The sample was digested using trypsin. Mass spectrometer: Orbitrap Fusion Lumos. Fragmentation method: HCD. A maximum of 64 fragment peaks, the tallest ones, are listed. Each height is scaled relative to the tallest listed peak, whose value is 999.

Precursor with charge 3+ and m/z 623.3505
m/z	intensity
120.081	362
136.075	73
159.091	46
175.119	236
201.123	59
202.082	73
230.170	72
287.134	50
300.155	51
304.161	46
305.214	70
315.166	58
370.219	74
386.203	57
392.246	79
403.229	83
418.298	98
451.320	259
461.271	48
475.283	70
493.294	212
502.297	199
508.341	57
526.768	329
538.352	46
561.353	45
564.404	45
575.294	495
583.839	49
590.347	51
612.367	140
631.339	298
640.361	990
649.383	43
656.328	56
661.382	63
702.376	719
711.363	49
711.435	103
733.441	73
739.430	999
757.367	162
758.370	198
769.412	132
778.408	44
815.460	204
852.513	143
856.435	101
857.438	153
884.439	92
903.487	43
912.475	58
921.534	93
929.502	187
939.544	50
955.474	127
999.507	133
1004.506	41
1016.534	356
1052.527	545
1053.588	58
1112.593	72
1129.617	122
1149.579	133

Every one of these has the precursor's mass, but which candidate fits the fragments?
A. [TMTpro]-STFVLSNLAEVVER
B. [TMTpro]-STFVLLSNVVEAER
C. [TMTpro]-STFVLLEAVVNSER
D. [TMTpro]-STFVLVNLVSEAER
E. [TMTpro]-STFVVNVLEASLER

Option A, [TMTpro]-STFVLSNLAEVVER.

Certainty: high
Assigned peaks: b4 739.430, b3 640.361, y6 702.376, immonium F 120.081, y9 1016.534, y5 631.339, y1 175.119, b2 493.294, y7 815.460, y4 502.297, y8 929.502, b5 852.513, a3 612.367, y9-17 999.507, y10 1129.617, a4 711.435, b6-18 921.534, y3 403.229, b1 392.246, internal SN 202.082, y10-17 1112.593, b2-18 475.283, whole tag 305.214, internal LS 201.123, y8-17 912.475, internal LSN 315.166, b7 1053.588, y3-17 386.203, internal AEV 300.155, b6 939.544, y2-17 287.134, y2 304.161